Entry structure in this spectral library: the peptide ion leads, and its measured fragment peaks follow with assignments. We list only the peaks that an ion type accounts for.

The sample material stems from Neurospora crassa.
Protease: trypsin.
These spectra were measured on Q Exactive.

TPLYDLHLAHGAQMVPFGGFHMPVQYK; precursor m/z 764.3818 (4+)
101.0720(25.2) Q immonium
104.0530(11.5) M immonium
110.0720(100.0) H immonium
120.0810(34.1) F immonium
129.1030(40.8) y1-H2O+
130.0870(20.8) y1-NH3+
136.0760(62.7) Y immonium
147.1130(27.8) y1+
169.1330(10.5) internal VP-CO
171.1130(53.6) a2+
183.1500(32.1) internal PL-CO
197.1290(8.3) internal VP
199.1080(29.9) b2+
211.1450(19.7) internal PL
217.1340(19.2) internal PF-CO
245.1290(12.3) internal PF
251.1510(8.0) internal LH
257.1240(11.7) internal GAQ
294.1820(9.1) b3-H2O+
310.1770(26.1) y2+
312.1930(19.9) b3+
325.1870(23.4) internal PVQ
359.1730(15.7) internal QMV
420.2270(9.3) y3-H2O+
421.2090(14.4) y3-NH3+
438.2380(9.7) y3+
489.2350(11.9) internal PLYD
553.7740(31.8) y9++
634.3580(63.4) y5+
643.3030(18.5) internal PFGGFH
645.3410(13.5) b12++
704.3490(25.3) y12++
709.3660(29.7) b13++
774.8870(11.1) b14++
1163.5649(10.2) y10+
1407.6910(32.0) y12+
Estimated confidence: 99%